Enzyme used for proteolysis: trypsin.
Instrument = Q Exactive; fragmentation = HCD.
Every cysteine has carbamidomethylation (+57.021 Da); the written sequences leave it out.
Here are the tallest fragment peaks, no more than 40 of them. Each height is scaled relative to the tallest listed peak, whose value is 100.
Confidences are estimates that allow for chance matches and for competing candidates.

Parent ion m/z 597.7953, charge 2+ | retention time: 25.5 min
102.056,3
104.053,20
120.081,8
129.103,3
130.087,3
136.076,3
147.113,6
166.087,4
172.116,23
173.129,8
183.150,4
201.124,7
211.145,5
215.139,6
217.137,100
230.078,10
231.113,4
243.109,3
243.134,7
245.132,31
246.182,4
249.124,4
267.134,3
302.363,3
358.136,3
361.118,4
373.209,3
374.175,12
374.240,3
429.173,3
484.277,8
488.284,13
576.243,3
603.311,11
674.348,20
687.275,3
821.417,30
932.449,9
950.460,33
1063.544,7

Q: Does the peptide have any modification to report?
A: Negative.

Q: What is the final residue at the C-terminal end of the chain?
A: K (lysine).

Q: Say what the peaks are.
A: 217.14: a2 | 950.46: y8 | 245.13: b2 | 821.42: y7 | 674.35: y6 | 104.05: Imm-M | 488.28: y4 | 374.18: b3 | 603.31: y5 | 230.08: DN internal | 932.45: y8-18 | 120.08: Imm-F | 1063.54: y9 | 243.13: LE internal | 147.11: y1 | 215.14: LE-28 internal | 246.18: y2 | 129.10: y1-18 | 102.06: Imm-E | 429.17: ADNQ internal | 130.09: y1-17 | 374.24: y3 | 358.14: DNQ internal | 243.11: NQ internal

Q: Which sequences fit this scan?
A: MLEFADNQVK (99%)